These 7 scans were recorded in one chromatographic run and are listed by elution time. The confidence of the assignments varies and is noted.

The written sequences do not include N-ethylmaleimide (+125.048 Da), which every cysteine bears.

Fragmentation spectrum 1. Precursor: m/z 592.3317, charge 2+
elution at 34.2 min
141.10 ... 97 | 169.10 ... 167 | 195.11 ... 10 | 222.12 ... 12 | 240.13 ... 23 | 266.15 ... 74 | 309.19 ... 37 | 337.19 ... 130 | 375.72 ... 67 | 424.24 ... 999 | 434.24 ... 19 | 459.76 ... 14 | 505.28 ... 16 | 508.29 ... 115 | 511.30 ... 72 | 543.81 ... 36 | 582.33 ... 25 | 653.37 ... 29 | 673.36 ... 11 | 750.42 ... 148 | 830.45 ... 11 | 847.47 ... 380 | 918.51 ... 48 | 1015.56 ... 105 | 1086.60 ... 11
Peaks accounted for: 511.30 = y5, 582.33 = y6 +A, 653.37 = y7 +A, 750.42 = y8 +P, 375.72 = y8²⁺, 847.47 = y9 +P, 424.24 = y9²⁺, 918.51 = y10 +A, 459.76 = y10²⁺, 1015.56 = y11 +P, 508.29 = y11²⁺, 1086.60 = y12 +A, 543.81 = y12²⁺, 169.10 = b2 +PA, 266.15 = b3 +P, 337.19 = b4 +A, 434.24 = b5 +P, 673.36 = b8 +PAA, 830.45 = y9-NH3, 141.10 = a2, 309.19 = a4, 195.11 = internal PP, 240.13 = internal APA, 505.28 = internal PAPPAA
First choice: PAPAPPAAPAPAR
P(correct): 0.99
Precursor mass error: -1.8 ppm
Measured neutral mass: 1182.649 Da

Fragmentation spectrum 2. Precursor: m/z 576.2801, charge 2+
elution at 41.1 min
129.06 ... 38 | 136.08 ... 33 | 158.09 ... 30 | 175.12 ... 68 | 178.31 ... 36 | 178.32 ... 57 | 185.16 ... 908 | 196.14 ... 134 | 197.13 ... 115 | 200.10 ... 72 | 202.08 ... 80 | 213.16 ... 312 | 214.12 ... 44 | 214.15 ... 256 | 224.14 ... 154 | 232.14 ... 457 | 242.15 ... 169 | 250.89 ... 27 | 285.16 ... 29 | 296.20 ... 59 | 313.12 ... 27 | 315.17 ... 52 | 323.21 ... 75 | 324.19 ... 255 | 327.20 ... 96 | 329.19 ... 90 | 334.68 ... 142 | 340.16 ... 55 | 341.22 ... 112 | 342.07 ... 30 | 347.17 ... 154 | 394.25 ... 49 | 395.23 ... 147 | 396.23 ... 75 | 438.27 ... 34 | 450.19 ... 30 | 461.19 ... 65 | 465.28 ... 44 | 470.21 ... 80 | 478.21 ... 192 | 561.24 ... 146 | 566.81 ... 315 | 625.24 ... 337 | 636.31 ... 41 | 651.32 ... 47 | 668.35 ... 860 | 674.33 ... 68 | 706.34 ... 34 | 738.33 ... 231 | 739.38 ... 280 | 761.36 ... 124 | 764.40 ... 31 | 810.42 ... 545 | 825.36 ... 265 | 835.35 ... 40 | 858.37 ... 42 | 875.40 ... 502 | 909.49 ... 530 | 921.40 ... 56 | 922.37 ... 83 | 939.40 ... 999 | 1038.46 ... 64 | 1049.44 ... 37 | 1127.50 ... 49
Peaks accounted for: 175.12 = y1 +R, 232.14 = y2 +G, 347.17 = y3 +N(+0.98), 478.21 = y4 +M, 625.24 = y5 +M(+15.99), 313.12 = y5²⁺, 738.33 = y6 +L, 825.36 = y7 +S, 939.40 = y8 +N, 470.21 = y8²⁺, 1038.46 = y9 +V, 213.16 = b2 +LV, 327.20 = b3 +N, 158.09 = y1-NH3, 561.24 = y5-CH4SO, 761.36 = y7-CH4SO, 875.40 = y8-CH4SO, 921.40 = y8-H2O, 922.37 = y8-NH3, 461.19 = y8-H2O²⁺, 396.23 = b4-H2O, 185.16 = a2, 202.08 = internal NS, 214.12 = internal VN, 315.17 = internal NSL
First choice: LVNSLM(+15.99)MN(+0.98)GR
P(correct): 0.98
Precursor mass error: -1.6 ppm
Measured neutral mass: 1150.546 Da

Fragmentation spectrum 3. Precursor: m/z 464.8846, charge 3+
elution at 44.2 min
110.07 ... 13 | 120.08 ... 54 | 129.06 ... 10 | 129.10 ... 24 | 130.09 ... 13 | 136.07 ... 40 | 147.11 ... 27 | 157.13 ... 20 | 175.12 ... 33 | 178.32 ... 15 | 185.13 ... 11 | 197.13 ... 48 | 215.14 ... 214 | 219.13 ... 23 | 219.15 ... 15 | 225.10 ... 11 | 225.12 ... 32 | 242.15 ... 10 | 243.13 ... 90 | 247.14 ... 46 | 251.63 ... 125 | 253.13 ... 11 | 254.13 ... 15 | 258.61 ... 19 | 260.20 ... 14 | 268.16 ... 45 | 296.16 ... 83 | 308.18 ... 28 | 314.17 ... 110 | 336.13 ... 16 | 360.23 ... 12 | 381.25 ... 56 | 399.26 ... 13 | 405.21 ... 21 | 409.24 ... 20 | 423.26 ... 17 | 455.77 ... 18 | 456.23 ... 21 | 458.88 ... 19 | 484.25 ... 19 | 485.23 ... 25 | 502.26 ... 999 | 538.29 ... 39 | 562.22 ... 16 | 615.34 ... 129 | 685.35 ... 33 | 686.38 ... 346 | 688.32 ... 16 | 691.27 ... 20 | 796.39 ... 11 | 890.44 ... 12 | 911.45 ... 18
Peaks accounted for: 147.11 = y1 +K, 260.20 = y2 +L, 423.26 = y3 +Y, 538.29 = y4 +D, 685.35 = y5 +F, 911.45 = y7 +PE, 456.23 = y7²⁺, 129.10 = y1-H2O, 130.09 = y1-NH3, 796.39 = y6-H2O, 336.13 = b3-NH3, 562.22 = b5-NH3, 691.27 = b6-NH3, 458.88 = precursor-H2O³⁺, 110.07 = Imm-H, 120.08 = Imm-F, 136.07 = Imm-Y
First choice: QSHEPEFDYLK
P(correct): 0.90
Precursor mass error: -2.7 ppm
Measured neutral mass: 1391.632 Da

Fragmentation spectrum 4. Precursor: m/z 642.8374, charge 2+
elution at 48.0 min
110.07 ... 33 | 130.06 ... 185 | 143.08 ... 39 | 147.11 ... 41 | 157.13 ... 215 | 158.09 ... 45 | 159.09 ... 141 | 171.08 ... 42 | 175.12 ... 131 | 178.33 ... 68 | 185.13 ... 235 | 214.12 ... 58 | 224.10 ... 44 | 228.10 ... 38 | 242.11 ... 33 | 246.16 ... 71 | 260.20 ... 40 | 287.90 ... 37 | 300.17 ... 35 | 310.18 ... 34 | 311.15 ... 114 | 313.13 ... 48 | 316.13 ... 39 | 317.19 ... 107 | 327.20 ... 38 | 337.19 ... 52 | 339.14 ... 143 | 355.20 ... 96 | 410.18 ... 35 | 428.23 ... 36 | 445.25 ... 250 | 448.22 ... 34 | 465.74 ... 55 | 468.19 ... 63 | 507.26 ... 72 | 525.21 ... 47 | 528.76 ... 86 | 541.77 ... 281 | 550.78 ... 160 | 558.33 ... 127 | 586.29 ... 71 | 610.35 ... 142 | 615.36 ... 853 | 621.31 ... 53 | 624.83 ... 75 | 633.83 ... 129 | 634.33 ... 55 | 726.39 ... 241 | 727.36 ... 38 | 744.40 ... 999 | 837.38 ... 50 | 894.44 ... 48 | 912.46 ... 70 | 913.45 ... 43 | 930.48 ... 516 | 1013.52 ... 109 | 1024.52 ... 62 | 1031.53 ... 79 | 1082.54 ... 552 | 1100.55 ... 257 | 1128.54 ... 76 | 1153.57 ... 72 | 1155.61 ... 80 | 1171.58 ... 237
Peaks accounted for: 175.12 = y1 +R, 246.16 = y2 +A, 317.19 = y3 +A, 445.25 = y4 +Q, 558.33 = y5 +I, 615.36 = y6 +G, 744.40 = y7 +E, 930.48 = y8 +W, 465.74 = y8²⁺, 1013.52 = y9 +T(-18.01), 507.26 = y9²⁺, 1100.55 = y10 +S, 550.78 = y10²⁺, 1171.58 = y11 +A, 586.29 = y11²⁺, 185.13 = b2 +IA, 355.20 = b4 +ST(-18.01), 158.09 = y1-NH3, 300.17 = y3-NH3, 428.23 = y4-NH3, 726.39 = y7-H2O, 912.46 = y8-H2O, 913.45 = y8-NH3, 1082.54 = y10-H2O, 541.77 = y10-H2O²⁺, 1153.57 = y11-H2O, 337.19 = b4-H2O, 157.13 = a2, 327.20 = a4, 633.83 = precursor-H2O²⁺, 634.33 = precursor-NH3²⁺, 143.08 = internal AA, 171.08 = internal ST(-18.01), 224.10 = internal AST(-18.01)-H2O, 242.11 = internal AST(-18.01), 316.13 = internal WE, 159.09 = Imm-W
First choice: IAST(-18.01)WEGIQAAR
P(correct): 0.70
Not ruled out: IAS(-18.01)TWEGIQAAR [0.20]
Positional isomers that this scan does not fully resolve.
Measured neutral mass: 1283.660 Da

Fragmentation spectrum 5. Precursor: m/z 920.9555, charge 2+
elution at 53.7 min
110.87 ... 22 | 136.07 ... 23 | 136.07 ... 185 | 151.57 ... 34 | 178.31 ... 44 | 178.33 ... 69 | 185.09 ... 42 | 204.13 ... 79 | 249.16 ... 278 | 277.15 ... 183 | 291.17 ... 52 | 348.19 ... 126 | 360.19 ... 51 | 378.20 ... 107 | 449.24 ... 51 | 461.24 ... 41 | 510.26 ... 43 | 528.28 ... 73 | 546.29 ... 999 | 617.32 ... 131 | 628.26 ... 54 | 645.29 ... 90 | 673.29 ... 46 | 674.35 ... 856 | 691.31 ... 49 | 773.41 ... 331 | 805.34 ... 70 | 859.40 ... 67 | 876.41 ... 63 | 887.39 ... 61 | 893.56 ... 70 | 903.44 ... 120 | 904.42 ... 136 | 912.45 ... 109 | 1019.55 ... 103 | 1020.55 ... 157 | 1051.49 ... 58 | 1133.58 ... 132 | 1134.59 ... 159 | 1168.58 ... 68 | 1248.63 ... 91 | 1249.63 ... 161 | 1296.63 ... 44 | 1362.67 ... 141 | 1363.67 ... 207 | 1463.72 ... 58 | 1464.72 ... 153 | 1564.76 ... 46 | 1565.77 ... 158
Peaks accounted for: 204.13 = y2 +GK, 291.17 = y3 +S, 348.19 = y4 +G, 449.24 = y5 +T, 546.29 = y6 +P, 617.32 = y7 +A, 674.35 = y8 +G, 773.41 = y9 +V, 1019.55 = y11 +VF, 1133.58 = y12 +N, 1248.63 = y13 +D, 1362.67 = y14 +N, 1463.72 = y15 +T, 1564.76 = y16 +T, 277.15 = b2 +LY, 378.20 = b3 +T, 528.28 = y6-H2O, 360.19 = b3-H2O, 461.24 = b4-H2O, 805.34 = b7-NH3, 904.42 = b8-NH3, 249.16 = a2, 912.45 = precursor-NH3²⁺, 136.07 = Imm-Y, 1134.59 = y12 13C, 1363.67 = y14 13C
First choice: LYTTNDNVFVGAPTGSGK
P(correct): 0.99
Precursor mass error: -2.1 ppm
Measured neutral mass: 1839.896 Da

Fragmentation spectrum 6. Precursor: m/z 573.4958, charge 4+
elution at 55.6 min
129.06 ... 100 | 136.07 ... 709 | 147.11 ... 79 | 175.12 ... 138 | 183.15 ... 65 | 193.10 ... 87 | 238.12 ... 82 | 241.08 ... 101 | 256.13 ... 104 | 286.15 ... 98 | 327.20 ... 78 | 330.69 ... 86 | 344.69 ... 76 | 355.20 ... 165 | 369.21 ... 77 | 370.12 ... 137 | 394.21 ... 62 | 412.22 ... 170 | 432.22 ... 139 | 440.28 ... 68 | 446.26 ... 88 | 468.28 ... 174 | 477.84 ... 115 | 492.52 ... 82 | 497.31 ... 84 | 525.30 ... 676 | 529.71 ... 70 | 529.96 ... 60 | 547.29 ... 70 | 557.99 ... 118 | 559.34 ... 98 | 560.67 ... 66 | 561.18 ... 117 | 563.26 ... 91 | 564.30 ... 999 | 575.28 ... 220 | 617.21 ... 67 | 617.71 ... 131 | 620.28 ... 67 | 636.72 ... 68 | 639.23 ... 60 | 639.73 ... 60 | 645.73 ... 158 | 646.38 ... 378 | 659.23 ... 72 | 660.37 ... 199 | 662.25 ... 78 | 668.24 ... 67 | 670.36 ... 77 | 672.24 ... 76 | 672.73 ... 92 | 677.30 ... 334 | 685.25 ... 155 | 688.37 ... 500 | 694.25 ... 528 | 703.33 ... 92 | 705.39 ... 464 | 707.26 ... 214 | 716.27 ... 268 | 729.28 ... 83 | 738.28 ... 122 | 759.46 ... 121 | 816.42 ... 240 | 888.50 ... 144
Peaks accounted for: 175.12 = y1 +R, 432.22 = y3 +QE, 563.26 = y4 +M, 620.28 = y5 +G, 677.30 = y6 +G, 738.28 = y13²⁺, 369.21 = b4, 468.28 = b5 +V, 525.30 = b6 +G, 688.37 = b7 +Y, 816.42 = b8 +Q, 286.15 = y2-H2O, 729.28 = y13-H2O²⁺, 670.36 = b7-H2O, 183.15 = a2, 440.28 = a5, 497.31 = a6, 660.37 = a7, 238.12 = internal PSA-H2O, 256.13 = internal PSA, 355.20 = internal PSAV, 412.22 = internal PSAVG, 575.28 = internal PSAVGY, 136.07 = Imm-Y
First choice: IPSAVGYQPTLATDM(+15.99)GGMQER, carrying an iron(III) ion in place of three protons (+52.911 Da) at an undetermined site
P(correct): 0.90
Measured neutral mass: 2289.954 Da

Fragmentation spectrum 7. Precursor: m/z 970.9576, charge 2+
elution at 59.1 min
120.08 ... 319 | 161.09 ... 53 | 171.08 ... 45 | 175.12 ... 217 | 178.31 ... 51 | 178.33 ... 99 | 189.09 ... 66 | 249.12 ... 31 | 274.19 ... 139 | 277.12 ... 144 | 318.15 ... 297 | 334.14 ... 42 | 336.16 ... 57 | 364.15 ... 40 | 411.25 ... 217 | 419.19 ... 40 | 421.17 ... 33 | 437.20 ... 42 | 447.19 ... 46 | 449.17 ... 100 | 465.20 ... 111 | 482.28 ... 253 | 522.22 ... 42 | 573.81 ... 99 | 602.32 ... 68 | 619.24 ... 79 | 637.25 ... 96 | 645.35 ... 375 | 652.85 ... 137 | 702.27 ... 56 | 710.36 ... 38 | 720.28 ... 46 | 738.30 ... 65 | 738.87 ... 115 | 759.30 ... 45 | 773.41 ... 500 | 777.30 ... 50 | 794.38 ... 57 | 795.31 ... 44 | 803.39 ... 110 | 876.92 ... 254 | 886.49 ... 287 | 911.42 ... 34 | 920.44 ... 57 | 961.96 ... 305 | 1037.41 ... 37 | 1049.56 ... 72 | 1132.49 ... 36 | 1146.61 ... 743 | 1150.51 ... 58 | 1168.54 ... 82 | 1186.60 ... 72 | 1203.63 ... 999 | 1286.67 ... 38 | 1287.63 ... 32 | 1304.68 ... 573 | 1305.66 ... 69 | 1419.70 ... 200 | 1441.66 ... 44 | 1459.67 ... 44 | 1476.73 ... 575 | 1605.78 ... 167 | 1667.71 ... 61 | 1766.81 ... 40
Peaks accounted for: 175.12 = y1 +R, 274.19 = y2 +V, 411.25 = y3 +H, 482.28 = y4 +A, 645.35 = y5 +Y, 773.41 = y6 +Q, 886.49 = y7 +L, 1049.56 = y8 +Y, 1146.61 = y9 +P, 573.81 = y9²⁺, 1203.63 = y10 +G, 602.32 = y10²⁺, 1304.68 = y11 +T, 652.85 = y11²⁺, 1419.70 = y12 +D, 710.36 = y12²⁺, 1476.73 = y13 +G, 738.87 = y13²⁺, 1605.78 = y14 +E, 803.39 = y14²⁺, 876.92 = y15²⁺ +F, 920.44 = y16²⁺ +S, 189.09 = b2 +TS, 336.16 = b3 +F, 465.20 = b4 +E, 522.22 = b5 +G, 637.25 = b6 +D, 738.30 = b7 +T, 1766.81 = b16, 1186.60 = y10-NH3, 1286.67 = y11-H2O, 794.38 = y14-H2O²⁺, 171.08 = b2-H2O, 318.15 = b3-H2O, 447.19 = b4-H2O, 619.24 = b6-H2O, 720.28 = b7-H2O, 777.30 = b8-H2O, 1037.41 = b10-H2O, 1150.51 = b11-H2O, 161.09 = a2, 437.20 = a4, 961.96 = precursor-H2O²⁺, 249.12 = internal FE-CO, 277.12 = internal FE, 334.14 = internal FEG, 364.15 = internal SFE, 419.19 = internal TGPY, 421.17 = internal SFEG, 449.17 = internal FEGD, 120.08 = Imm-F
First choice: TSFEGDTGPYLQYAHVR
P(correct): 0.99
Precursor mass error: -3.0 ppm
Measured neutral mass: 1939.901 Da

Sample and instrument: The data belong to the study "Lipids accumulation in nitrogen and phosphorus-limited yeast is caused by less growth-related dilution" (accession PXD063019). The study covers Yarrowia lipolytica and Rhodotorula toruloides. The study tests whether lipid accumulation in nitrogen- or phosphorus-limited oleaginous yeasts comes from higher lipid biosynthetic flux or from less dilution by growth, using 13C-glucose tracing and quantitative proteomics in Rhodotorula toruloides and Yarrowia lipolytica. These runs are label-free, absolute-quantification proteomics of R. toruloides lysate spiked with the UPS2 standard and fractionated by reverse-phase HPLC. Recorded for this sample: strain: IFO0880; material: cells; method: label-free data-dependent acquisition, Orbitrap Fusion Lumos. The proteins were cleaved with trypsin. Fragmentation method: HCD.